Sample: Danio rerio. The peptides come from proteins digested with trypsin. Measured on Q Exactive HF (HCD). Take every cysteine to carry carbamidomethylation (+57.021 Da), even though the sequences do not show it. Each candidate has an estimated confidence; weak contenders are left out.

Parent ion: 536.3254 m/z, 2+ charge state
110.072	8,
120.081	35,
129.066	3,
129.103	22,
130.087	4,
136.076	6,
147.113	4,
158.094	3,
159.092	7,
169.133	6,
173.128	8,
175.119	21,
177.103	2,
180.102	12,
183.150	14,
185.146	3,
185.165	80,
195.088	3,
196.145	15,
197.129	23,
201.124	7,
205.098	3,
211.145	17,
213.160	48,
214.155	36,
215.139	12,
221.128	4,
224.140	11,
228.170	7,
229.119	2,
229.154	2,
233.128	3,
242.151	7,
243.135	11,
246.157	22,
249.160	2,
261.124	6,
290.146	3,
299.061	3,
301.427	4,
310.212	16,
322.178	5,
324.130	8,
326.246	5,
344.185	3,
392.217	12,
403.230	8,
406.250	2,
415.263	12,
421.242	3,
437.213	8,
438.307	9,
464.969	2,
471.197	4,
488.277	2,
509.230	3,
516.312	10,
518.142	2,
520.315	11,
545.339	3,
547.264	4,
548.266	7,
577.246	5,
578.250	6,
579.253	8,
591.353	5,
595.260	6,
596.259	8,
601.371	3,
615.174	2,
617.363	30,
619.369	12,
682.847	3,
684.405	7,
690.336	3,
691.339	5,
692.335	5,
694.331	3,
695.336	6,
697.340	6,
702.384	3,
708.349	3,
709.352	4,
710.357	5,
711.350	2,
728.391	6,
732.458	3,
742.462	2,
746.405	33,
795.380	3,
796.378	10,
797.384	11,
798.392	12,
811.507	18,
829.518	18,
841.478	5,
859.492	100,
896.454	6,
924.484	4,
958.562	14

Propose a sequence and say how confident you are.
1. IVLETLIDR, probability 99%

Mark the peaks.
175.119	y1
290.146	y2
403.230	y3
516.312	y4
617.363	y5
746.405	y6
859.492	y7
958.562	y8
213.160	b2
326.246	b3
158.094	y1-NH3
728.391	y6-H2O
841.478	y7-H2O
421.242	y7-H2O(2+)
185.165	a2
344.185	internal LET